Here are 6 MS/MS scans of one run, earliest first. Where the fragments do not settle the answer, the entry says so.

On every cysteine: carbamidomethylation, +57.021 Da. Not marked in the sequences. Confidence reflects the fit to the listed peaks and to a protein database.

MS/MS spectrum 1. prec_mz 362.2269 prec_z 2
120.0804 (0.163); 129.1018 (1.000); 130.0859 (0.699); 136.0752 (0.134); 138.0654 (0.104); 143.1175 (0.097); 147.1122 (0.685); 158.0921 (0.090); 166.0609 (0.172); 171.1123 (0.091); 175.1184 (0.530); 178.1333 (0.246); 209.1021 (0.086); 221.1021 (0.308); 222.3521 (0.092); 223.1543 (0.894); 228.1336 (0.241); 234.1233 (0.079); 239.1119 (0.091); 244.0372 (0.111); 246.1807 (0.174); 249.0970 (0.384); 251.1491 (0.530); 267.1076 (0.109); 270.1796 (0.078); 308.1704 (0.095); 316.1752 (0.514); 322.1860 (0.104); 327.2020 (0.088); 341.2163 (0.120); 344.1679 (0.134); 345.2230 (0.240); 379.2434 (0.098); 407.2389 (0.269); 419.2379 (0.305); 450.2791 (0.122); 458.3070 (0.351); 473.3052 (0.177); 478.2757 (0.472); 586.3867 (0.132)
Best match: GVLHAVK
ID confidence: weak, 50%
Alternative assignments: other (weak, 50%)
Fragment ions: 129.1018 a2, 130.0859 y1-NH3, 147.1122 y1, 478.2757 b5, 407.2389 b4, 246.1807 y2, 450.2791 a5, 322.1860 LHA internal, 379.2434 a4, 308.1704 HAV internal, 270.1796 b3

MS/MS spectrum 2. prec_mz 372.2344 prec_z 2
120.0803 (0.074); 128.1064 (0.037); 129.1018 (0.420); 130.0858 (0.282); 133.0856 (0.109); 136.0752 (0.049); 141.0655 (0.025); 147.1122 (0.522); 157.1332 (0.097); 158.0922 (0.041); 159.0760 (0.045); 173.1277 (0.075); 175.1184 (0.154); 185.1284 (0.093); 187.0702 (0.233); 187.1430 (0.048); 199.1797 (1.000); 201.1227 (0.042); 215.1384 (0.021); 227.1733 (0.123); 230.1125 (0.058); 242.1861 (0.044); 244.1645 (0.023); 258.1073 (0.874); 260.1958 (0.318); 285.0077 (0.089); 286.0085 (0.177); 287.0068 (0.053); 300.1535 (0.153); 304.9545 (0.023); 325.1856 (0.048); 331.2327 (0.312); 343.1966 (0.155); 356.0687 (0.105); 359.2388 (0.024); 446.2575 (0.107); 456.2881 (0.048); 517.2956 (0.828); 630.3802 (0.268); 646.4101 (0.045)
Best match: LIADALK
ID confidence: very strong, 98%
Modified residues: none | Explained intensity: 79% | Backbone bonds with an ion: 6 of 6 | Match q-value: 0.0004 | Protein's organism: Mus musculus
Fragment ions: 199.1797 a2, 258.1073 ADA internal, 517.2956 y5, 147.1122 y1, 129.1018 y1-H2O, 260.1958 y2, 331.2327 y3, 130.0858 y1-NH3, 630.3802 y6, 187.0702 AD internal, 300.1535 IAD internal, 227.1733 b2, 446.2575 y4, 157.1332 IA-CO internal, 185.1284 IA internal, 159.0760 AD-CO internal, 242.1861 y2-H2O

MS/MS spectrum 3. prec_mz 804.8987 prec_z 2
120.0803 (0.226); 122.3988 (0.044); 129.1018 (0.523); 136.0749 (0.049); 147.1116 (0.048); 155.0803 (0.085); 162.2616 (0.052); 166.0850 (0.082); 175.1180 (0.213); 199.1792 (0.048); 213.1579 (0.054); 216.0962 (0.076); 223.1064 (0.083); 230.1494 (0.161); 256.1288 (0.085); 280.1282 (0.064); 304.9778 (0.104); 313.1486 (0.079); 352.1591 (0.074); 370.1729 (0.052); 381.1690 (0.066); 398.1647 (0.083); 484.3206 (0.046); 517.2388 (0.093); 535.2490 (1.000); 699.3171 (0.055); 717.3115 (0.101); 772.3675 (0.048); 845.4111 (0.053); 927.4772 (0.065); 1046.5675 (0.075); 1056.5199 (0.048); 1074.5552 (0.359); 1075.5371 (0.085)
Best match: none found

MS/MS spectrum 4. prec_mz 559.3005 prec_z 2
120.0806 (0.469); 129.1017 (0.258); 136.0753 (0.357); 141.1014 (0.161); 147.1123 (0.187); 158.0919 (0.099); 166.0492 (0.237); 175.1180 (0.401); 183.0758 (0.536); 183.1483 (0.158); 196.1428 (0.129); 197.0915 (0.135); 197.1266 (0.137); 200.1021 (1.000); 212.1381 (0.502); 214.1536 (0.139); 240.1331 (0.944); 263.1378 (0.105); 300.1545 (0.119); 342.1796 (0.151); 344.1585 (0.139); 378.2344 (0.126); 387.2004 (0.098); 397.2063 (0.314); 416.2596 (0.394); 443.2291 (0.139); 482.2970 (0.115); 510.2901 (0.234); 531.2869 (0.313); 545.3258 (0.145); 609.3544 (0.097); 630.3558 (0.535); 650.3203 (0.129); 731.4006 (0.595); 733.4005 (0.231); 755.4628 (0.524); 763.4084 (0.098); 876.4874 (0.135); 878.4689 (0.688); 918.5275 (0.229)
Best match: unidentified

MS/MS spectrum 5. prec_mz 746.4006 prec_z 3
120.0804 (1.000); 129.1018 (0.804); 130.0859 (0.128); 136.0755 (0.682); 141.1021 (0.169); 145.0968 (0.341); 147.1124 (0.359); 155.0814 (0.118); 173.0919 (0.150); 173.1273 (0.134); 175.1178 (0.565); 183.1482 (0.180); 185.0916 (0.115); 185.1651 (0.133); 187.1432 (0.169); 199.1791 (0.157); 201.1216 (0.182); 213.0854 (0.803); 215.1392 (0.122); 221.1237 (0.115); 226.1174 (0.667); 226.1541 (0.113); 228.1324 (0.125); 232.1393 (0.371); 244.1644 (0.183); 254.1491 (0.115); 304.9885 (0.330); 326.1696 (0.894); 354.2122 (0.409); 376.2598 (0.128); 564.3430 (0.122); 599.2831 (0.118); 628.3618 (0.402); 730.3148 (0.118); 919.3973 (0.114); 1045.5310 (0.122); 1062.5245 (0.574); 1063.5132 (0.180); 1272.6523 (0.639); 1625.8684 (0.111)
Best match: not identified

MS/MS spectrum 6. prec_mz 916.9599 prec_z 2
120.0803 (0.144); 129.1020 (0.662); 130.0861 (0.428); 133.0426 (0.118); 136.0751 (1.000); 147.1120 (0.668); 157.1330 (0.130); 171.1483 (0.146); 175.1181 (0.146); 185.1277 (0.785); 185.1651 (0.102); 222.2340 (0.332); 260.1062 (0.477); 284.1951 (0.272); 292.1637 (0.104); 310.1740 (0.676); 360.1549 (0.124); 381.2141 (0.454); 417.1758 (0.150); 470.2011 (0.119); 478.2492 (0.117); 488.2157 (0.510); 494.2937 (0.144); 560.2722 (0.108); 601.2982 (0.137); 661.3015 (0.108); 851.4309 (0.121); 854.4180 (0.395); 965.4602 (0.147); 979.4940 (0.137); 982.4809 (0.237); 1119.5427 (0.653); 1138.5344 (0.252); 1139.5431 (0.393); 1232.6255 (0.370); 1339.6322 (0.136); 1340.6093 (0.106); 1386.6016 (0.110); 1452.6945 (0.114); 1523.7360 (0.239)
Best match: AGMLDILHQSGSELAYK
ID confidence: very strong, 99%
Modified residues: none | Explained intensity: 81% | Backbone bonds with an ion: 10 of 16 | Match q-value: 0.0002 | Protein's organism: Mus musculus
Fragment ions: 136.0751 imm Y, 185.1277 LA internal, 310.1740 y2, 147.1120 y1, 129.1020 y1-H2O, 1119.5427 y10, 488.2157 b5, 260.1062 b3, 381.2141 y3, 130.0861 y1-NH3, 854.4180 y8, 1232.6255 y11, 1523.7360 b15, 982.4809 y9, 417.1758 GMLD internal, 965.4602 y9-NH3, 494.2937 y4, 601.2982 b6, 979.4940 b9, 1339.6322 b13, 157.1330 LA-CO internal, 360.1549 MLD internal, 851.4309 b8, 470.2011 b5-H2O, 1452.6945 b14, 661.3015 b13-H2O(2+), 560.2722 y10(2+), 292.1637 y2-H2O

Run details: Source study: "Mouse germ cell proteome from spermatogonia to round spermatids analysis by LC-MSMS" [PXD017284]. Organism of origin: Mus musculus. Recorded for this sample: material: male germ cells; fraction: fraction 3. The digestion used trypsin. Instrument and fragmentation method: Q Exactive HF, HCD.